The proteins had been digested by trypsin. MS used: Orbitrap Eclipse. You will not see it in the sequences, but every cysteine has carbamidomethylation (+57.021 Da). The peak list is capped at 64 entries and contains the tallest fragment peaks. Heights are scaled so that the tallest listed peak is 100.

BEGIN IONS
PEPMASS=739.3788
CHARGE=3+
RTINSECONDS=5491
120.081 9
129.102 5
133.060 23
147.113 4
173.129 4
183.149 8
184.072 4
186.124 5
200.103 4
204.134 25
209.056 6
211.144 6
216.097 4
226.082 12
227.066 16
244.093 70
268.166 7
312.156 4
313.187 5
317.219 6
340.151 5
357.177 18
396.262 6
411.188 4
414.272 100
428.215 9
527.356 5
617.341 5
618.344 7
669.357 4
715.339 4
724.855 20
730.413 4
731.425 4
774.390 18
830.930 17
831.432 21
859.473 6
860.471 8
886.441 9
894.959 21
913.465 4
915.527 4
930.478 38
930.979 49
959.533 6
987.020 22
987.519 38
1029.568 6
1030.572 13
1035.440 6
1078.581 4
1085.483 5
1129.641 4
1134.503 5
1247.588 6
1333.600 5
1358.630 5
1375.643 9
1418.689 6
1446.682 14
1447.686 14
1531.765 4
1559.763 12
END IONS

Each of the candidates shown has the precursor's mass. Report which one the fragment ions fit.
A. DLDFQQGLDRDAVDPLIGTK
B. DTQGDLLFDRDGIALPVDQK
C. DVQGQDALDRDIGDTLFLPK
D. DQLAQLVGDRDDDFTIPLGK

Answer: D

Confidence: 99%
What each peak is:
414.272,y4
244.093,b2
930.979,y17++ iso1
987.519,y9-H2O
930.478,y17++
204.134,y2
987.020,y18++
894.959,y16++
831.432,y15++ iso1
724.855,y13++
357.177,b3
774.390,y14++
830.930,y15++
227.066,b2-NH3
226.082,b2-H2O
120.081,immonium F
886.441,y16-NH3++
428.215,b4
183.149,int(IP-CO)
268.166,int(PLG)
317.219,y3
396.262,y4-H2O
211.144,int(IP)
340.151,b3-NH3
129.102,y1-H2O
313.187,int(QLA)
186.124,y2-H2O
527.356,y5
147.113,y1
411.188,b4-NH3
669.357,b6
200.103,int(AQ)
216.097,a2